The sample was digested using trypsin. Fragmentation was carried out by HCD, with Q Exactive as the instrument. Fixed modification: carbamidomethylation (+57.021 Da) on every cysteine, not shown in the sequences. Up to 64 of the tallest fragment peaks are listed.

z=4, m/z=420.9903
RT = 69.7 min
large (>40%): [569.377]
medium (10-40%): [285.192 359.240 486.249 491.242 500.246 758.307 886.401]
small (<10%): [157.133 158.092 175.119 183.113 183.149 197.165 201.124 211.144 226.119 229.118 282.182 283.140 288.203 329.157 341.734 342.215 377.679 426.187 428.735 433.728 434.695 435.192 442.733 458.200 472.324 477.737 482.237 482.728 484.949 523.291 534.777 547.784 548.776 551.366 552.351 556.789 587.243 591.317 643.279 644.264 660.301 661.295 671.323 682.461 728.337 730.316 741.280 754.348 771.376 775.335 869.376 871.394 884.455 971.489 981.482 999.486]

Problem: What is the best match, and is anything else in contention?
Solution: {"IDGREEGNKLPIAIR": 0.99}

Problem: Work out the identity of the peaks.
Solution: 158.092 y1-17 | 175.119 y1 | 183.149 int(LP-28) | 201.124 a2 | 211.144 int(LP) | 229.118 b2 | 282.182 int(PIA) | 285.192 y5(2+) | 288.203 y2 | 329.157 int(DGR) | 341.734 y6(2+) | 342.215 y3-17 | 359.240 y3 | 458.200 int(DGRE) | 472.324 y4 | 484.949 y13(3+) | 491.242 b9-18(2+) | 500.246 b9(2+) | 523.291 y14(3+) | 547.784 b10-18(2+) | 552.351 y5-17 | 556.789 b10(2+) | 569.377 y5 | 682.461 y6 | 871.394 b8 | 971.489 a9 | 981.482 b9-18 | 999.486 b9